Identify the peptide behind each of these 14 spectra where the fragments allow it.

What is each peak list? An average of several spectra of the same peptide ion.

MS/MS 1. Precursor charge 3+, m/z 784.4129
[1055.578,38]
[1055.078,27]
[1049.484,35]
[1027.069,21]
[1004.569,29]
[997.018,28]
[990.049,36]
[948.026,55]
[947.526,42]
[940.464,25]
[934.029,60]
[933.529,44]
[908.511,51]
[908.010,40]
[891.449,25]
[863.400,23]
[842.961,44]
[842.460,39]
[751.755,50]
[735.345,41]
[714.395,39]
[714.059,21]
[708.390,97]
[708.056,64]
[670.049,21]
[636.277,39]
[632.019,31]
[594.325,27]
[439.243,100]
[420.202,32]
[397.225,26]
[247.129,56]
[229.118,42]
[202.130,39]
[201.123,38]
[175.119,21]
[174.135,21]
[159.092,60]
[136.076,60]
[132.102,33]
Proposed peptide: (itraq4)-GPAS(ph)PTRPAAPRPTEAPLLDL
Match confidence: fairly high, 90%
Lower-ranked matches: none found
Annotation: 439.24: b4-H3PO4; 247.13: y2; 948.03: b18-H3PO4++ isotope; 908.51: y17++ isotope; 751.76: prec-H3PO4+++; 842.96: b16-H3PO4++ isotope; 229.12: y2-H2O; 947.53: b18-H3PO4++; 908.01: y17++; 202.13: b1; 842.46: b16-H3PO4++; 132.10: y1; 397.23: b7-H3PO4++; 174.14: a1

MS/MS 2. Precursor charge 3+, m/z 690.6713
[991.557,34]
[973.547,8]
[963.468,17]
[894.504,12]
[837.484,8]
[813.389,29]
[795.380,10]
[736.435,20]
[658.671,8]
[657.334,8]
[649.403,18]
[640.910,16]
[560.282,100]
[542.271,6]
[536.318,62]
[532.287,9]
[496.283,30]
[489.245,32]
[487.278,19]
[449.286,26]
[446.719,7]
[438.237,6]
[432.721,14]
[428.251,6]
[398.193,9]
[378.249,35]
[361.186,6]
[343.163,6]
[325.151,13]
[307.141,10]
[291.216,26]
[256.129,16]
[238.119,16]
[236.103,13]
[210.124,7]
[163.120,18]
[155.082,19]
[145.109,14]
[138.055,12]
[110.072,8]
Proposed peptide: (itraq4)-SEQAPSS(ph)PAPGTSLSASK(itraq4)
Match confidence: medium, 75%
Lower-ranked matches: (itraq4)-SEQAPS(ph)SPAPGTSLSASK(itraq4) [very low, 20%]
Annotation for the first candidate: 560.28: b4; 536.32: y4; 378.25: y2; 991.56: y9; 489.25: b3; 496.28: y9++; 813.39: b7-H3PO4; 291.22: y1; 449.29: y3; 736.44: y6; 155.08: int. PG; 487.28: y9-H2O++; 649.40: y5; 256.13: int. APS; 238.12: int. APS-H2O; 145.11: tag ion; 894.50: y8; 532.29: a4; 837.48: y7; 973.55: y9-H2O; 657.33: b5; 542.27: b4-H2O; 343.16: int. PGTS; 361.19: b2

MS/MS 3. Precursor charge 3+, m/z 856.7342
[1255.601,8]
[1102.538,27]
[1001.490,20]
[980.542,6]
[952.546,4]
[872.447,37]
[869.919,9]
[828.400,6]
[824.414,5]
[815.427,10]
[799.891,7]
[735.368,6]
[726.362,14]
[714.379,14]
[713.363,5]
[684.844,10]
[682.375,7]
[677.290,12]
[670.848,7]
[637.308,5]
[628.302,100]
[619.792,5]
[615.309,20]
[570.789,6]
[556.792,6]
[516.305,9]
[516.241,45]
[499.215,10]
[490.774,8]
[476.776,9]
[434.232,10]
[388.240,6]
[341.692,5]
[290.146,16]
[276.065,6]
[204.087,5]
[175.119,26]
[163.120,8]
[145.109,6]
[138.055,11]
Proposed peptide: (itraq4)-SRQPS(ph)GAGLC(cam)DITEGTVVPEDR
Match confidence: high, 98%
Lower-ranked matches: none found
Annotation: 628.30: b11-H3PO4++; 516.24: y4; 872.45: y8; 1102.54: y10; 175.12: y1; 615.31: y5; 1001.49: y9; 290.15: y2; 714.38: y6; 677.29: b11++; 684.84: b12-H3PO4++; 499.22: y4-NH3; 434.23: b8-H3PO4++; 815.43: y7; 516.31: b3; 1255.60: b11-H3PO4; 490.77: b9-H3PO4++; 682.38: b5-H3PO4; 799.89: b14-H3PO4++; 980.54: b9-H3PO4; 276.07: int. C(cam)D; 828.40: b15-H3PO4++; 570.79: b10-H3PO4++; 388.24: b2; 735.37: b13-H3PO4++; 145.11: tag ion; 341.69: b5-H3PO4++

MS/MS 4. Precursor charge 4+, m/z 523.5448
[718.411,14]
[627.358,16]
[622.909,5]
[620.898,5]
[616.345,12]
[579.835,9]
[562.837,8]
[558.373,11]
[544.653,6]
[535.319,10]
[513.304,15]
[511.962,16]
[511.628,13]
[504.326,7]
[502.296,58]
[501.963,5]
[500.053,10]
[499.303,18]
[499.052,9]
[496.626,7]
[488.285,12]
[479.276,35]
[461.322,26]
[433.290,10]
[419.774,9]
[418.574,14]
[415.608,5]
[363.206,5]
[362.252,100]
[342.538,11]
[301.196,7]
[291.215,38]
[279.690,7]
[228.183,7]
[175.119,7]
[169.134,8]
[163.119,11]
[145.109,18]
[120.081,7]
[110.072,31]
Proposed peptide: (itraq4)-TLEQHK(itraq4)VELS(ph)PVAK(itraq4)
Match confidence: high, 99%
Lower-ranked matches: none found
Annotation: 362.25: y2; 291.22: y1; 110.07: immonium H; 461.32: y3; 145.11: tag ion; 499.30: prec-H3PO4++++ isotope; 627.36: b8++; 513.30: b6++; 718.41: b10-H3PO4++; 418.57: b8+++; 616.35: b4; 488.29: b3; 342.54: b6+++; 558.37: y4; 499.05: prec-H3PO4++++; 562.84: b7++; 279.69: y4++; 620.90: y9-H3PO4++

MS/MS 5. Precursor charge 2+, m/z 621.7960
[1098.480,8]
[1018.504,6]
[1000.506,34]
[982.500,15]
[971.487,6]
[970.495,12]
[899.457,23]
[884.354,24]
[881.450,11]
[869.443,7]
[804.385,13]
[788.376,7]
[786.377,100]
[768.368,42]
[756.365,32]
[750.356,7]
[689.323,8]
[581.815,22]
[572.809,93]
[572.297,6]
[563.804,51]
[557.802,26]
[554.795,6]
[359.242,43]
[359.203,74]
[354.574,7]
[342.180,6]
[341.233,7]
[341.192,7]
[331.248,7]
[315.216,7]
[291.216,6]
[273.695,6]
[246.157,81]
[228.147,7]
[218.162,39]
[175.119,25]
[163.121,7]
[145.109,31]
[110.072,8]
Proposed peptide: (itraq4)-TLPSSSS(ph)PSR
Match confidence: medium, 75%
Lower-ranked matches: (itraq4)-TLPSS(ph)SSPSR [very low, 10%]; (itraq4)-TLPSSS(ph)SPSR [very low, 10%]
Annotation for the first candidate: 786.38: y8-H3PO4; 572.81: prec-H3PO4++; 246.16: b1; 359.20: y3; 359.24: b2; 218.16: a1; 145.11: tag ion; 175.12: y1; 899.46: y9-H3PO4; 970.50: b9-H3PO4; 689.32: y7-H3PO4; 341.19: y3-H2O; 341.23: b2-H2O; 331.25: a2; 971.49: b9-H3PO4 isotope; 342.18: y3-NH3

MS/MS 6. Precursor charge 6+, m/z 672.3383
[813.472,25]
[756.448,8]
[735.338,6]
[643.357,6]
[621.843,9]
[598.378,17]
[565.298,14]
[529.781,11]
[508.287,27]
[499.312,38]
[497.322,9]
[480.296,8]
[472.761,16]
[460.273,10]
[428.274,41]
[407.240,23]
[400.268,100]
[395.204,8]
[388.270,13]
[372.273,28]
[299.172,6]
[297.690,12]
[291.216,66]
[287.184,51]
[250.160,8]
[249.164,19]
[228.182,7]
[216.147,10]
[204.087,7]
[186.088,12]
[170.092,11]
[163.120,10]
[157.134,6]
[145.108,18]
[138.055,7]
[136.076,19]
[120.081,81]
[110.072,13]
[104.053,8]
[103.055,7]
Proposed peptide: (itraq4)-AAIPPPVYEEPDRPRS(ph)PTGPSNSFLANMGGTVAHK(itraq4)
Match confidence: low, 55%
Lower-ranked matches: (itraq4)-AAIPPPVYEEPDRPRSPTGPS(ph)NSFLANMGGTVAHK(itraq4) [very low, 15%]; (itraq4)-AAIPPPVYEEPDRPRSPTGPSNS(ph)FLANMGGTVAHK(itraq4) [very low, 10%]; (itraq4)-AAIPPPVYEEPDRPRSPT(ph)GPSNSFLANMGGTVAHK(itraq4) [very low, 5%]; another sequence or form [very low, 15%]
Annotation for the first candidate: 400.27: b3; 120.08: immonium F; 291.22: y1; 287.18: b2; 428.27: y2; 499.31: y3; 372.27: a3; 813.47: y7; 407.24: y7++; 136.08: immonium Y; 145.11: tag ion; 598.38: y4; 472.76: y8++; 565.30: y10++; 110.07: immonium H; 186.09: int. AN; 529.78: y9++; 216.15: b1; 497.32: b4; 621.84: y11++; 756.45: y6; 104.05: immonium M; 250.16: y3++; 299.17: int. LAN

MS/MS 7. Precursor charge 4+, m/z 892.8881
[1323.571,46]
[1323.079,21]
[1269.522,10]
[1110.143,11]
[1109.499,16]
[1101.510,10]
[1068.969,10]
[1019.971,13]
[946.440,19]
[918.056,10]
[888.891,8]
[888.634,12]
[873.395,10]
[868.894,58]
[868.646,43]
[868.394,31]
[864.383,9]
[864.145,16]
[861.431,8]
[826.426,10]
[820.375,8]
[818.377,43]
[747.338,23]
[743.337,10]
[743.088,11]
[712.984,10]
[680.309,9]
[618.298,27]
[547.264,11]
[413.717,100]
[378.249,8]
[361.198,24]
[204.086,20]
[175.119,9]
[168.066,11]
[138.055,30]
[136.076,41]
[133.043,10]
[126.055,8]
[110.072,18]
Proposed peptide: (itraq4)-SGSRPQS(ph)PSGDAESRGDAAVYC(cam)YQAEAGEWR
Match confidence: medium, 65%
Lower-ranked matches: (itraq4)-S(ph)GSRPQSPSGDAESRGDAAVYC(cam)YQAEAGEWR [very low, 15%]; (itraq4)-SGS(ph)RPQSPSGDAESRGDAAVYC(cam)YQAEAGEWR [very low, 10%]
Annotation for the first candidate: 413.72: b7-H3PO4++; 868.89: prec-H3PO4++++ 2nd isotope; 1323.57: y24++ isotope; 818.38: y7; 868.65: prec-H3PO4++++ isotope; 136.08: immonium Y; 868.39: prec-H3PO4++++; 618.30: y5; 361.20: y2; 747.34: y6; 1323.08: y24++; 946.44: y8; 1109.50: y9; 1019.97: b20-H3PO4++; 888.63: prec-NH3++++; 547.26: y4; 712.98: b20+++; 826.43: b7-H3PO4; 133.04: immonium C(cam); 1101.51: b21-H3PO4++; 1269.52: y10; 1068.97: b20++; 175.12: y1; 888.89: prec-NH3++++ isotope

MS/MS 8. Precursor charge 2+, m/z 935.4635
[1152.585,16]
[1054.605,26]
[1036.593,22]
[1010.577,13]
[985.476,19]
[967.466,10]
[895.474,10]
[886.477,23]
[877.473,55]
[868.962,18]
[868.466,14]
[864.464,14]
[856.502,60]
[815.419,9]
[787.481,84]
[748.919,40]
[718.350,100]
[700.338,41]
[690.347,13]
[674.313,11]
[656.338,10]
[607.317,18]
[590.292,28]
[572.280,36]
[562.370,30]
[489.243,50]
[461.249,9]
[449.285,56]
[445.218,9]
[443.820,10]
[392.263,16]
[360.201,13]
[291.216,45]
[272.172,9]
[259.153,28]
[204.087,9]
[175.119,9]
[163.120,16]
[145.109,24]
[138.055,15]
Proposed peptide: (itraq4)-NTETQPTS(ph)PQLGTK(itraq4)
Match confidence: high, 98%
Lower-ranked matches: none found
Annotation: 718.35: b5; 787.48: y6; 856.50: y7-H3PO4; 449.29: y3; 489.24: b3; 291.22: y1; 700.34: b5-H2O; 572.28: b4-H2O; 562.37: y4; 259.15: b1; 590.29: b4; 1054.61: y9-H3PO4; 145.11: tag ion; 886.48: prec-H3PO4++; 985.48: b8-H3PO4; 392.26: y2; 1152.59: y9; 360.20: b2; 690.35: a5; 461.25: a3

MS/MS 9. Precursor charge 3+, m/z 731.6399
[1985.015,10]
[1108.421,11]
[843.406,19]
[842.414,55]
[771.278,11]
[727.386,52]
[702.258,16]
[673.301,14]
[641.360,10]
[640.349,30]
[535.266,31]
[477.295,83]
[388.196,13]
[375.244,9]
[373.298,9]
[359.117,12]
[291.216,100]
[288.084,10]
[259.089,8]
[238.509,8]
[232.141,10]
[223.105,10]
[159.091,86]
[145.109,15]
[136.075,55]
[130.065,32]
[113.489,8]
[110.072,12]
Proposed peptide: (itraq4)-SSS(ph)FSSWDDGADSYWK(itraq4)
Match confidence: low, 50%
Lower-ranked matches: (itraq4)-SS(ph)SFSSWDDGADSYWK(itraq4) [low, 40%]
Annotation for the first candidate: 291.22: y1; 159.09: immonium W; 477.30: y2; 842.41: y5; 136.08: immonium Y; 727.39: y4; 535.27: b4-H3PO4; 640.35: y3; 843.41: y5 isotope; 702.26: b5-H2O; 145.11: tag ion; 388.20: b3-H3PO4; 359.12: int. DDGA; 1108.42: b8; 232.14: b1; 288.08: int. DDG; 641.36: y3 isotope

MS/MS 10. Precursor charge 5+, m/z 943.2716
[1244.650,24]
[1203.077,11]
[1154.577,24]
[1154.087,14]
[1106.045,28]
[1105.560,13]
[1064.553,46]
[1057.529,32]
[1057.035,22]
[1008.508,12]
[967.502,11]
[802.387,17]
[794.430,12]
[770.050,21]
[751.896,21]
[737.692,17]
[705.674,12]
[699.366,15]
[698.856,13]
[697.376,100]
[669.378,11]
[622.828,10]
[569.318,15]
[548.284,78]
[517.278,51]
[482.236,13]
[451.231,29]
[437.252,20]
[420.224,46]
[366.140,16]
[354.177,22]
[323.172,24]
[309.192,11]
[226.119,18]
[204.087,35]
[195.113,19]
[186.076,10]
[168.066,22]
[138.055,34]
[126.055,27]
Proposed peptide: (itraq4)-APQQQPPPQQPPPPQPPPQQPPPPPSYS(ph)PARNPPGASSYNK(itraq4)
Match confidence: medium, 70%
Lower-ranked matches: (itraq4)-APQQQPPPQQPPPPQPPPQQPPPPPS(ph)YSPARNPPGASSYNK(itraq4) [very low, 20%]
Annotation for the first candidate: 697.38: b5; 548.28: int. PPPQQ; 517.28: int. PPPPQ; 420.22: int. QPPP; 1064.55: y9; 1057.53: y19-H3PO4++ isotope; 451.23: int. QQPP; 1106.05: y20-H3PO4++ isotope; 1244.65: b10; 1154.58: y21-H3PO4++ isotope; 323.17: int. QPP; 1057.04: y19-H3PO4++; 354.18: int. PQQ; 751.90: y13++; 195.11: int. PP; 226.12: int. PQ; 802.39: y21+++; 737.69: y19+++; 569.32: b4; 1154.09: y21-H3PO4++; 1105.56: y20-H3PO4++; 482.24: int. PQQQ; 794.43: b6; 1008.51: y18-H3PO4++; 1203.08: y21++; 967.50: y8; 669.38: a5

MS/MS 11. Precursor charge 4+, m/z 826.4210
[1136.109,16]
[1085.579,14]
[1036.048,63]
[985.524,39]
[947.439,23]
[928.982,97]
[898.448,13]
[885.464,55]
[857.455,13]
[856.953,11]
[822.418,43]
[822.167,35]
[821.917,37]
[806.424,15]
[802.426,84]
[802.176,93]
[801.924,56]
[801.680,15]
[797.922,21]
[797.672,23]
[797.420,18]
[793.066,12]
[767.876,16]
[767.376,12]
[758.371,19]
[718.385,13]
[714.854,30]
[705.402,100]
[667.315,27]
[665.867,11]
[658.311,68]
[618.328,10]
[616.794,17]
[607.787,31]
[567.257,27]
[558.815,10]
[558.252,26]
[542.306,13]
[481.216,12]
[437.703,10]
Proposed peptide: (itraq4)-SQS(ph)LPHSATVTLSGTSDPHALADSALSK(itraq4)R
Match confidence: medium, 65%
Lower-ranked matches: (itraq4)-S(ph)QSLPHSATVTLSGTSDPHALADSALSK(itraq4)R [very low, 20%]; another sequence or form [very low, 15%]
Annotation for the first candidate: 705.40: y12++; 928.98: y17++; 802.18: prec-H3PO4++++ isotope; 802.43: prec-H3PO4++++ 2nd isotope; 658.31: b11-H2O++; 1036.05: y19++; 801.92: prec-H3PO4++++; 885.46: y16++; 822.42: prec-NH3++++ isotope; 985.52: y18++; 821.92: prec-H2O++++; 822.17: prec-NH3++++; 607.79: b10-H2O++; 714.85: b12-H2O++; 567.26: b9++; 667.32: b11++; 558.25: b9-H2O++; 947.44: b17++; 797.92: y14-NH3++; 758.37: b13-H2O++; 797.42: b15-H3PO4++; 616.79: b10++; 767.88: b13++ isotope; 1136.11: y21++; 806.42: y14++; 1085.58: y20++; 857.46: y15++ isotope; 542.31: b4-H3PO4; 898.45: b17-H3PO4++; 718.39: b13-H3PO4++; 481.22: b7++; 767.38: b13++; 856.95: y15++; 437.70: b6++; 618.33: b11-H3PO4++

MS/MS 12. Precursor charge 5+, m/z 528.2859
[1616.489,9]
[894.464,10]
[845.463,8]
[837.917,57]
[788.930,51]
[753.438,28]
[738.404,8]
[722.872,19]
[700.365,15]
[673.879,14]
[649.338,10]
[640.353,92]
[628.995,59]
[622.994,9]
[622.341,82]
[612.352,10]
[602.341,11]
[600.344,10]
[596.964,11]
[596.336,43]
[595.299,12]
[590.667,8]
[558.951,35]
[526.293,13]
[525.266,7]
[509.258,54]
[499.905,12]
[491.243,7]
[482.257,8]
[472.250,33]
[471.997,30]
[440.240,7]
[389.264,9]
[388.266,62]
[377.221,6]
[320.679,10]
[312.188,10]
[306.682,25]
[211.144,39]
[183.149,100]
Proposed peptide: (itraq4)-HASSILPITEFSDITRRT(ph)PK(itraq4)
Match confidence: low, 60%
Lower-ranked matches: (itraq4)-HASSILPITEFS(ph)DITRRTPK(itraq4) [very low, 20%]; (itraq4)-HASSILPITEFSDIT(ph)RRTPK(itraq4) [very low, 10%]
Annotation for the first candidate: 183.15: int. LP-CO; 640.35: b5; 622.34: b5-H2O; 388.27: y2; 629.00: y14+++; 837.92: y12++; 509.26: b4-H2O; 788.93: y12-H3PO4++; 211.14: int. LP; 558.95: y12+++; 753.44: b6; 722.87: y10++; 673.88: y10-H3PO4++; 320.68: b5++; 612.35: a5; 600.34: y9-H3PO4++; 894.46: y13++; 649.34: y9++; 312.19: int. PIT; 389.26: y2 isotope; 738.40: y11-H3PO4++; 482.26: y10+++; 845.46: y13-H3PO4++; 440.24: b3; 525.27: y11+++; 491.24: int. ITEF; 377.22: b6++

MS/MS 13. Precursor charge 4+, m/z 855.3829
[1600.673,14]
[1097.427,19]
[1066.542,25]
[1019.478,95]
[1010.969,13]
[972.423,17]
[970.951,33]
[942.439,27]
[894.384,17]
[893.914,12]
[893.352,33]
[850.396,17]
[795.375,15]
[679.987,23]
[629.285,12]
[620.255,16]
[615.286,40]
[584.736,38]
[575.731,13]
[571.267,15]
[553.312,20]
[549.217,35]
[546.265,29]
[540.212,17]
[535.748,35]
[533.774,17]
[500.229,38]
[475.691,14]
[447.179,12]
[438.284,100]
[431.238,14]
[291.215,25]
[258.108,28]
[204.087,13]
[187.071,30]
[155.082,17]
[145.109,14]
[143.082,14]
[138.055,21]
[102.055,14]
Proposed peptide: (itraq4)-NTADS(ph)PTGEAAAAPGPSSSAC(cam)LDAGRNDDFK(itraq4)
Match confidence: fairly high, 90%
Lower-ranked matches: none found
Annotation: 438.28: y2; 1019.48: y18++; 615.29: b5-H3PO4; 893.35: b7-H2O; 970.95: y17++; 187.07: int. AD; 546.27: b4; 258.11: int. GEA; 942.44: y16++; 1066.54: y8; 291.22: y1; 679.99: y18+++; 553.31: y3; 1097.43: b9; 155.08: int. PG; 533.77: y8++; 850.40: y14++; 431.24: b3; 143.08: int. AA; 145.11: tag ion; 102.06: immonium E; 1010.97: y18-NH3++; 893.91: y15++

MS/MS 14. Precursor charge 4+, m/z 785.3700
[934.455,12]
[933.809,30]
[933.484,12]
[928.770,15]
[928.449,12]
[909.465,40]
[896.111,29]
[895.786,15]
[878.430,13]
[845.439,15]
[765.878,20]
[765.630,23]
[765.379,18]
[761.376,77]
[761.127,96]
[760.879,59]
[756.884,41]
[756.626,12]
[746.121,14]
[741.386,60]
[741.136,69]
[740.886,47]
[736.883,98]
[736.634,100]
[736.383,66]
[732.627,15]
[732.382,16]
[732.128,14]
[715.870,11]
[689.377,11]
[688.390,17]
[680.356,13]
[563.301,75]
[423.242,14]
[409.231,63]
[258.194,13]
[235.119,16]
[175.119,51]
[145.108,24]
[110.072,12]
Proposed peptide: (itraq4)-LSSAWRPNS(ph)PHAPYFSSSRPLS(ph)PHR
Match confidence: medium, 80%
Lower-ranked matches: another sequence or form [very low, 20%]
Annotation: 761.13: prec-H3PO4++++ isotope; 761.38: prec-H3PO4++++ 2nd isotope; 563.30: b9-H3PO4++; 409.23: y3; 760.88: prec-H3PO4++++; 175.12: y1; 756.88: y13-H3PO4++; 909.47: y16-H3PO4++; 145.11: tag ion; 688.39: y6-H3PO4; 423.24: b6++; 258.19: b1; 680.36: b11-H3PO4++; 110.07: immonium H; 715.87: b12-H3PO4++; 689.38: b5

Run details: Species sampled: Mus musculus. Ions fragmented via HCD.